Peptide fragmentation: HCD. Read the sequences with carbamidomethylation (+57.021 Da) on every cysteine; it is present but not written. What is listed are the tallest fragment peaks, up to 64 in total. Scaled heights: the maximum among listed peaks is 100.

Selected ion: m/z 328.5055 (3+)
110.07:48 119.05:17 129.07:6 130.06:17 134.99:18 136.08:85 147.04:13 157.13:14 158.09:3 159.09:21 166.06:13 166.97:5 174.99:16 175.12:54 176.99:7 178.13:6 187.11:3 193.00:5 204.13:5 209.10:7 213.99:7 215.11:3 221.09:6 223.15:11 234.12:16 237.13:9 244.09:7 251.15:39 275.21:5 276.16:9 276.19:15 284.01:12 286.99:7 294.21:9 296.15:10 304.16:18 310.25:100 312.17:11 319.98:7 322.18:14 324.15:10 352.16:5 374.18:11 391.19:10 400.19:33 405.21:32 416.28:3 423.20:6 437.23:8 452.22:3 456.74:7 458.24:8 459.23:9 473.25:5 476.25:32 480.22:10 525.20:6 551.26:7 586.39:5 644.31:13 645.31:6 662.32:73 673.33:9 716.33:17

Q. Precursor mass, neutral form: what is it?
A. Result 982.495 Da; calc: (m/z − 1.00728) × 3.

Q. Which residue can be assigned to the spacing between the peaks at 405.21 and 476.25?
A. A residue mass of 71.04, that of alanine (A), matches the observed gap of 71.04.

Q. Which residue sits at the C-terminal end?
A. R = arginine.

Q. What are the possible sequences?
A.
1) ALHWATER	99%

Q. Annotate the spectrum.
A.
110.07 → Imm-H
157.13 → a2
158.09 → y1-NH3
159.09 → Imm-W
175.12 → y1
304.16 → y2
322.18 → b3
391.19 → y6-H2O^2
400.19 → y6^2
405.21 → y3
437.23 → LHW internal
456.74 → y7^2
458.24 → y4-H2O
476.25 → y4
644.31 → y5-H2O
662.32 → y5

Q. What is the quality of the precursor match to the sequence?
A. Using the theoretical m/z of 328.5068, one obtains an error of -3.8 ppm.

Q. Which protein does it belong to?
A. GA-binding protein subunit beta-2 (GABPB2, Q8TAK5), residues 107 to 114.